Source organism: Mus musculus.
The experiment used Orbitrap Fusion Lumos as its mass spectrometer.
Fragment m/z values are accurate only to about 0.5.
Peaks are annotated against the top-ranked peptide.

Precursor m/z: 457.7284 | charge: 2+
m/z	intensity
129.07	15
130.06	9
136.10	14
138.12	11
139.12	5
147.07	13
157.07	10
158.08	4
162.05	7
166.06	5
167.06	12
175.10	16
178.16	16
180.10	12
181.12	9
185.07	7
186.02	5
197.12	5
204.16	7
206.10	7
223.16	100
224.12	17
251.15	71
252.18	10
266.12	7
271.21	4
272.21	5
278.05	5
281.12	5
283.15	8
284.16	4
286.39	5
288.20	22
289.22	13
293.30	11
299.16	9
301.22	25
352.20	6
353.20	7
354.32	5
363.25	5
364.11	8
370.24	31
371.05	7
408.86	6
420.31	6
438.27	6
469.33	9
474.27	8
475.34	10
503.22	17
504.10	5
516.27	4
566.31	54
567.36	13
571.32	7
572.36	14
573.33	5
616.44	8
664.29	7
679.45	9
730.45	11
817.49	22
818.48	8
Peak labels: y1 +K = 147.07 | y2 +G = 204.16 | y3 +P = 301.22 | y6 +PVS[Phospho] = 664.29 | b2 +HL = 251.15 | y1-H2O = 129.07 | y3-H2O = 283.15 | y4-H3PO4 = 370.24 | y5-H3PO4 = 469.33 | y6-H3PO4 = 566.31 | y7-H3PO4 = 679.45 | b5-H3PO4 = 516.27 | a2 = 223.16 | y4-H3PO4 isotope = 371.05
Proposed sequence: HLPVS[Phospho]PGK - high
Chemical formula: C38H64N11O13P; Calculated mass: 913.4423 Da; Share of listed intensity explained: 45%; From protein: Ankyrin-2 (Ank2, Q8C8R3); Protein positions: 1921-1928; Observed mass: 913.442 Da; Residues the ladder does not order: H1-L2, P3-S5